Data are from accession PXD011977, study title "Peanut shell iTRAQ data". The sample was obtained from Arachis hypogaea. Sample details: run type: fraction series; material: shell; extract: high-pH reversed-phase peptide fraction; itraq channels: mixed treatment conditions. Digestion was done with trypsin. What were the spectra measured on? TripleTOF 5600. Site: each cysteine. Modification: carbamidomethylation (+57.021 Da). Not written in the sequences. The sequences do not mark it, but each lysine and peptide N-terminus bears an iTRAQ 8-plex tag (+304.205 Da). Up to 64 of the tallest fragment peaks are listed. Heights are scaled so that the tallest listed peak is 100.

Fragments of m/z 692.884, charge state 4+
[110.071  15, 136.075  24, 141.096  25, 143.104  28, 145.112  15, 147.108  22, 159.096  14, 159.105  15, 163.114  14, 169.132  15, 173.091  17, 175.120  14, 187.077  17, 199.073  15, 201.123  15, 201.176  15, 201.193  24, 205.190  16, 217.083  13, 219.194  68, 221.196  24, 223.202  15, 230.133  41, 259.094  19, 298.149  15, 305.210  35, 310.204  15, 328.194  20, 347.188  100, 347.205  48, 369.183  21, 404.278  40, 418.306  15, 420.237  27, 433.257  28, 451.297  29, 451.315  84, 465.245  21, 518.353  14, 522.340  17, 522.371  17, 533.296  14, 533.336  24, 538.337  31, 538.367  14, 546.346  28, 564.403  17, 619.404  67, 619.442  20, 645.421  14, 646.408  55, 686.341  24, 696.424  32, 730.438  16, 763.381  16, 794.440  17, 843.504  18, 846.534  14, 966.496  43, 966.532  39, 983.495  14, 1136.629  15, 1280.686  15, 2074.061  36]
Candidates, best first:
1. QLFGSEVATAGELSEVVQPAK - 90%
PTMs: only the fixed ones
Formula: C109[13C]14H202N30[15N]2O39
Calculated mass: 2767.5217 Da
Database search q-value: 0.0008
Order not fixed by the main ion series: Q1-L2, F3-E6, V7-A8, T9-V16, V17-Q18, P19-A20
Peaks accounted for:
- intact tag, 305.210
- y3(2+), 310.204
- y1, 451.315
- a2, 518.353
- b2, 546.346
- y3, 619.404
- y4-NH3, 730.438
- y5, 846.534
- b6, 966.532
- b8, 1136.629